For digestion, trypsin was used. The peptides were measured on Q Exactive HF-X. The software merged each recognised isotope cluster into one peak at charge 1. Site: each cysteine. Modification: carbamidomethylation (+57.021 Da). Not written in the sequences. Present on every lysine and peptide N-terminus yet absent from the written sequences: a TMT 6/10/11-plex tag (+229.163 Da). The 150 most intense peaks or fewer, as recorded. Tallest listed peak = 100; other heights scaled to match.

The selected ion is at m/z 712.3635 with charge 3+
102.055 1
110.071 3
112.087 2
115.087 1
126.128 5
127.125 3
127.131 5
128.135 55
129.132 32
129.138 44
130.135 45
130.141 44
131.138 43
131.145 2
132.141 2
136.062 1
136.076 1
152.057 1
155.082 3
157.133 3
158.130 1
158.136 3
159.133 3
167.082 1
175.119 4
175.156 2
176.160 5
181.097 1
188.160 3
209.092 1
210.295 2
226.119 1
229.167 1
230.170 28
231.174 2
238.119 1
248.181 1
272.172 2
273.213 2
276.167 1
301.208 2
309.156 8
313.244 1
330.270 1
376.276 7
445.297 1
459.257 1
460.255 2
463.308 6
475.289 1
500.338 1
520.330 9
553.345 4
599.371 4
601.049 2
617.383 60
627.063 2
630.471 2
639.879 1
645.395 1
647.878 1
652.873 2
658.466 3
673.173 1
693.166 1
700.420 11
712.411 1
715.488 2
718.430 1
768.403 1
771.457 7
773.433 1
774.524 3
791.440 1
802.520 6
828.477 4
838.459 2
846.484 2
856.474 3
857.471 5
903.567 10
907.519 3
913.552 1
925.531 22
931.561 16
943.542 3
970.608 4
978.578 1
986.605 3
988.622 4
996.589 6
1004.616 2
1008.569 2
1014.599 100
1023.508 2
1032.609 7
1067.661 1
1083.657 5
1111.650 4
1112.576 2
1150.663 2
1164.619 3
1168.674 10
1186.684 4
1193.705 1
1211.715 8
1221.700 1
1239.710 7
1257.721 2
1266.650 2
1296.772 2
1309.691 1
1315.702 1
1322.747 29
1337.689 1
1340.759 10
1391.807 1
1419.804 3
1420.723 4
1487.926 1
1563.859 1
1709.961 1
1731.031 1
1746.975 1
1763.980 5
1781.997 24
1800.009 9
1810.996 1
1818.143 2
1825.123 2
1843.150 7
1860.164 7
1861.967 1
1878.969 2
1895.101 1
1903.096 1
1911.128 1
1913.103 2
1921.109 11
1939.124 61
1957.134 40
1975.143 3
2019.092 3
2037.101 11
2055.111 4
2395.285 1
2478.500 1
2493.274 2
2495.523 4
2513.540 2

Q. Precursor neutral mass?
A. Taking the proton mass 1.00728 off the m/z and then multiplying by 3 gives 2134.069 Da.

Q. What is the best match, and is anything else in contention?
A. AKGSET[Phospho]PGAT[Phospho]PGSK
Conf.: 99%
Close rivals: none in contention

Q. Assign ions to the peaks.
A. 1014.599 = b6-H3PO4; 617.383 = y4; 128.135 = reporter ion; 130.135 = reporter ion; 129.138 = reporter ion; 130.141 = reporter ion; 131.138 = reporter ion; 129.132 = reporter ion; 230.170 = whole tag; 925.531 = y8-H3PO4; 931.561 = b5; 700.420 = y5-H3PO4; 1168.674 = b8-H3PO4; 903.567 = a5; 520.330 = y3; 771.457 = y6-H3PO4; 1239.710 = b9-H3PO4; 376.276 = y1; 802.520 = b4; 463.308 = y2; 126.128 = reporter ion; 127.131 = reporter ion; 599.371 = y4-H2O; 1420.723 = b10-H3PO4; 1111.650 = b7-H3PO4; 828.477 = y7-H3PO4; 658.466 = b2; 774.524 = a4; 127.125 = reporter ion; 155.082 = int PG; 301.208 = b1; 715.488 = b3; 231.174 = whole tag isotope; 131.145 = reporter ion; 630.471 = a2; 1266.650 = b8; 1112.576 = b6; 1023.508 = y8; 132.141 = reporter ion isotope; 273.213 = a1; 913.552 = b5-H2O; 226.119 = int PGA; 1337.689 = b9; 102.055 = imm. E; 445.297 = y2-H2O; 1309.691 = a9

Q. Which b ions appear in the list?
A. b1, b2, b3, b4, b5, b6, b8 and b9.

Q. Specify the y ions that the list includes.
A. y1, y2, y3, y4 and y8.

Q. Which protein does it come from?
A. Splicing factor 3B subunit 1 (SF3B1, O75533), residues 239 to 252.